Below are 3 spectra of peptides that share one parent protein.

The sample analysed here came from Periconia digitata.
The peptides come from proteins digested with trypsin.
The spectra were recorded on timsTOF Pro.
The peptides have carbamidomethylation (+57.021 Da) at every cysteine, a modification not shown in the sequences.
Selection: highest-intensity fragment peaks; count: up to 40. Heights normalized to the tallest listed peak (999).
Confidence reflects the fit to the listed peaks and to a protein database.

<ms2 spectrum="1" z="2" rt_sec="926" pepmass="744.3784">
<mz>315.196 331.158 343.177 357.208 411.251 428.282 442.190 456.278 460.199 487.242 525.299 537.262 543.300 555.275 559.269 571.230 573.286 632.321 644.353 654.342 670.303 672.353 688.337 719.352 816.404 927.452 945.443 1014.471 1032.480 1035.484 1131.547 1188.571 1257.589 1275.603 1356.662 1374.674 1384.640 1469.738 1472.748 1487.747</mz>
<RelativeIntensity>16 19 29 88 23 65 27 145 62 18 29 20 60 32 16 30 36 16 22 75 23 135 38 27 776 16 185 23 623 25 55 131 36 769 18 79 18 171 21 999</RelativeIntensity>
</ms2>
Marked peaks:
| m/z | ion |
|---|---|
| 632.32 | y5 |
| 719.35 | y6 +S |
| 816.40 | y7 +P |
| 945.44 | y8 +E |
| 1032.48 | y9 +S |
| 1131.55 | y10 +V |
| 1188.57 | y11 +G |
| 1275.60 | y12 +S |
| 1374.67 | y13 +V |
| 357.21 | b4 |
| 456.28 | b5 +V |
| 672.35 | b7 +SE |
| 1014.47 | y9-H2O |
| 1257.59 | y12-H2O |
| 1356.66 | y13-H2O |
| 525.30 | b6-H2O |
| 654.34 | b7-H2O |
| 428.28 | a5 |
| 644.35 | a7 |
| 1487.75 | precursor |
| 331.16 | int SGVS |
| 571.23 | int PSEEQ |
| 670.30 | int PSEEQV |
Ranking:
1. IVSGVSEPSEEQVK | 99%

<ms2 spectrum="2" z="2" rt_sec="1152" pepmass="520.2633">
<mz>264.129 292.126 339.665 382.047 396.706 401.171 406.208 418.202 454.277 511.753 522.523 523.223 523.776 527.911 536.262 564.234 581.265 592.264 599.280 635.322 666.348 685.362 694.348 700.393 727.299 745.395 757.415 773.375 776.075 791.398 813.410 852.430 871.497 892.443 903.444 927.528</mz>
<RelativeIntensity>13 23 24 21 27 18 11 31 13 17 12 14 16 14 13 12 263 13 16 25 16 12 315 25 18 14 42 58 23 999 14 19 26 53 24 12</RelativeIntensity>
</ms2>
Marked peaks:
| m/z | ion |
|---|---|
| 418.20 | y3 +QDR |
| 581.27 | y4 +Y |
| 694.35 | y5 +L |
| 791.40 | y6 +P |
| 892.44 | y7 +T |
| 401.17 | y3-NH3 |
| 564.23 | y4-NH3 |
| 511.75 | precursor-NH3²⁺ |
| 292.13 | int YQ |
Ranking:
1. FTPLYQDR | 99%

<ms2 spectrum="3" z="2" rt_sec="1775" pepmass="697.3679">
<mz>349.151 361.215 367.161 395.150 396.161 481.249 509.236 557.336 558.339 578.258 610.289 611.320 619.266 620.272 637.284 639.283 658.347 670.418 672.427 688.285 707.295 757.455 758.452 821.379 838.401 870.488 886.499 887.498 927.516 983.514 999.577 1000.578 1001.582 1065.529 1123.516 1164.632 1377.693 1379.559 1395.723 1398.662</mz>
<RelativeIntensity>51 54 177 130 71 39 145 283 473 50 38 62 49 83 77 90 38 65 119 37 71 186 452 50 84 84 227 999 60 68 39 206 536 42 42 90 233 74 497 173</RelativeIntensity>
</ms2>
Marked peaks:
| m/z | ion |
|---|---|
| 361.22 | y3 +SVR |
| 557.34 | y5 +PV |
| 670.42 | y6 +L |
| 757.46 | y7 +S |
| 886.50 | y8 +E |
| 999.58 | y9 +I |
| 395.15 | b4 |
| 637.28 | b6 +IE |
| 619.27 | b6-H2O |
| 367.16 | a4 |
Ranking:
1. SSGYIESLPVSVR | 99%

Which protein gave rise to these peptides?
Nucleosome assembly protein (PDIGIT_LOCUS6380, A0A9W4UE43).

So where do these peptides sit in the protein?
SSGYIESLPVSVR (73-85), FTPLYQDR (120-127), IVSGVSEPSEEQVK (130-143).

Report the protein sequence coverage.
Coverage 9% (35/399 residues).